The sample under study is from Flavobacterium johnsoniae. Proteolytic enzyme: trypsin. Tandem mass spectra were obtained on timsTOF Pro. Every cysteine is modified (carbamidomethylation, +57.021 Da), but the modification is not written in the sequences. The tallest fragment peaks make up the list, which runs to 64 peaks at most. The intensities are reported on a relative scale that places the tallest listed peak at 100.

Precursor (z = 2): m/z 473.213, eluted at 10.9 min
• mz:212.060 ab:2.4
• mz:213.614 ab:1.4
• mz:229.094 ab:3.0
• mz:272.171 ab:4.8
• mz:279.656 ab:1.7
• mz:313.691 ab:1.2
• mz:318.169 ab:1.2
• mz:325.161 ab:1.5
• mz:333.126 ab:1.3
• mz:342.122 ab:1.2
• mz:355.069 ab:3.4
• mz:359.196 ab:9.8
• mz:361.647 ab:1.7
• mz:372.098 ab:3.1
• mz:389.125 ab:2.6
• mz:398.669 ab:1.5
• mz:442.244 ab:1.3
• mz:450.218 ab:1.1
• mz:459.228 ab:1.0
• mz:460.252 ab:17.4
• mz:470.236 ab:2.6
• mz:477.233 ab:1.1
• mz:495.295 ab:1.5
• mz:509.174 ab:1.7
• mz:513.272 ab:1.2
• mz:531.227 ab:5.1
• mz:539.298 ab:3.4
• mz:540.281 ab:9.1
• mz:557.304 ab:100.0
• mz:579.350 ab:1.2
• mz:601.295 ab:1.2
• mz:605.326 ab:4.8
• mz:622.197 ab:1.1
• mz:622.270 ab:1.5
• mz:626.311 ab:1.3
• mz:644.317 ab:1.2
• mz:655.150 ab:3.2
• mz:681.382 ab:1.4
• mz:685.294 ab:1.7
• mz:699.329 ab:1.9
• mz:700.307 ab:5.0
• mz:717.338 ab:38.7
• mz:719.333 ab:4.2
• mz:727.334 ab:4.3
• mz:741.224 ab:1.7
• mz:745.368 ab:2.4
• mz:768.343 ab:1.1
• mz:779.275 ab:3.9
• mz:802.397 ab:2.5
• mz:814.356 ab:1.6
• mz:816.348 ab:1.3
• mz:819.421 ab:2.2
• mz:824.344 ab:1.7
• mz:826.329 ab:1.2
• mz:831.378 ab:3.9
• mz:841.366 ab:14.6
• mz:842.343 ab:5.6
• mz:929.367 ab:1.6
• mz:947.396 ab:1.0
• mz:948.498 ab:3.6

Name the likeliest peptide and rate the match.
NNCPTSPR
Chance of being right: 99%

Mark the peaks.
229.094 [b2]; 272.171 [y2]; 372.098 [b3-NH3]; 389.125 [b3]; 442.244 [y4-H2O]; 460.252 [y4]; 539.298 [y5-H2O]; 540.281 [y5-NH3]; 557.304 [y5]; 699.329 [y6-H2O]; 700.307 [y6-NH3]; 717.338 [y6]; 814.356 [y7-NH3]; 831.378 [y7]

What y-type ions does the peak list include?
y2, y4, y5, y6 and y7.

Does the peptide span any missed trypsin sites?
Zero.